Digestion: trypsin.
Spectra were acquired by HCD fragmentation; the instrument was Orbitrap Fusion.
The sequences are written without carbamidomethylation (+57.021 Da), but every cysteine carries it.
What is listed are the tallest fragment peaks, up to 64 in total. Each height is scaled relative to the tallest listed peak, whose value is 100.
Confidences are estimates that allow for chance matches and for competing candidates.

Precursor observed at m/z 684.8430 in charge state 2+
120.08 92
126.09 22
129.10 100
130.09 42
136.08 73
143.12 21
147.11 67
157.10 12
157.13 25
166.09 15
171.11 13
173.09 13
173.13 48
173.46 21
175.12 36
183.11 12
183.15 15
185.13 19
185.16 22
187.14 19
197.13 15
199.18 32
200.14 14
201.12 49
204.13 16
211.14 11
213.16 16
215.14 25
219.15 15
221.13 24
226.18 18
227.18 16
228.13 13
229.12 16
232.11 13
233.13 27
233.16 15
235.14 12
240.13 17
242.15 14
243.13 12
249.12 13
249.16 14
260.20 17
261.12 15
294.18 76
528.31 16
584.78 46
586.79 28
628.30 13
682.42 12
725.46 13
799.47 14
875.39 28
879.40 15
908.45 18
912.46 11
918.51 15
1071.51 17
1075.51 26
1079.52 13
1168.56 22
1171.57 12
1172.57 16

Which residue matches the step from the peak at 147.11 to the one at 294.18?
The spacing comes out at 147.07. That corresponds to phenylalanine (F), residue mass 147.07.

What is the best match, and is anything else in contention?
LSPYLDRDDFK 0.99

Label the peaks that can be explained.
y_1 at 147.11 | y_2 at 294.18 | y_7 at 908.45 | y_8 at 1071.51 | y_9 at 1168.56 | y_9^2+ at 584.78 | y_10^2+ at 628.30 | b_2 at 201.12 | b_9 at 1075.51 | y_1-H2O at 129.10 | y_1-NH3 at 130.09 | b_2-H2O at 183.11 | a_2 at 173.13 | immonium F at 120.08 | immonium Y at 136.08

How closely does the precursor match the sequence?
Calculated m/z 684.8433 implies an error of -0.5 ppm.

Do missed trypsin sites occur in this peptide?
1 in total, after R7.